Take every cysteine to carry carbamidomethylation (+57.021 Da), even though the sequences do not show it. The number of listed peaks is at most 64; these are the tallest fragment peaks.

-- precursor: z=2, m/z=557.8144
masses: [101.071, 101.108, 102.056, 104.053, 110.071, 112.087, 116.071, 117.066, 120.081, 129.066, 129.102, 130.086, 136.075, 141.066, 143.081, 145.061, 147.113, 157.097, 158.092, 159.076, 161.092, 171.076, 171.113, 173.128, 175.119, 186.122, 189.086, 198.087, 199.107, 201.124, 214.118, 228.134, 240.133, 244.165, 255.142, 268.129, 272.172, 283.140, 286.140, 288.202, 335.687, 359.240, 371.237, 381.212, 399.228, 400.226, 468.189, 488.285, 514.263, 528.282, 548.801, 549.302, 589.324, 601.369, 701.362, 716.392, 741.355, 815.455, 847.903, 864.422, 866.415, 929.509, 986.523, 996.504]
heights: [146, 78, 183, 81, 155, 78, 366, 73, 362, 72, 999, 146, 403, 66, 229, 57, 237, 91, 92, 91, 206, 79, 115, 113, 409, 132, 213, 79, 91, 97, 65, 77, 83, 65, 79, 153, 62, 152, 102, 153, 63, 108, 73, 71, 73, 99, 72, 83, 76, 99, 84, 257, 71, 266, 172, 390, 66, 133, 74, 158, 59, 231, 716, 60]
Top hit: KGNVDIEALR
Conf.: confident
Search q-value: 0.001
From protein: Glycine cleavage system P protein (AXG93_1062s1130, A0A176W5Y8)
Location: 699-708
Order not shown by the fragments: none
Peak assignments: {"a1": 101.108, "Imm-E": 102.056, "Imm-R-NH3": 112.087, "y1-NH3": 158.092, "y1": 175.119, "b2": 186.122, "a3": 272.172, "b3-NH3": 283.140, "y2": 288.202, "y3": 359.240, "a4": 371.237, "b4": 399.228, "y4": 488.285, "b5": 514.263, "precursor-H2O(2+)": 548.801, "precursor-NH3(2+)": 549.302, "y5": 601.369, "y6": 716.392, "y7": 815.455, "y8": 929.509, "y9": 986.523}

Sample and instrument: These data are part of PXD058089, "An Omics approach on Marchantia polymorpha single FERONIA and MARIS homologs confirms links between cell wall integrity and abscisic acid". In terms of species, the sample is from Marchantia polymorpha. Sample details: run type: fraction series; material: thallus with rhizoids; pooled conditions: Tak-1, Tak-2, Mpfer-1, Mpmri-1; extract: strong cation exchange fractionation; fraction: SCX fraction 8. The enzyme used for digestion was trypsin. Spectra were recorded on Q Exactive Plus using HCD fragmentation.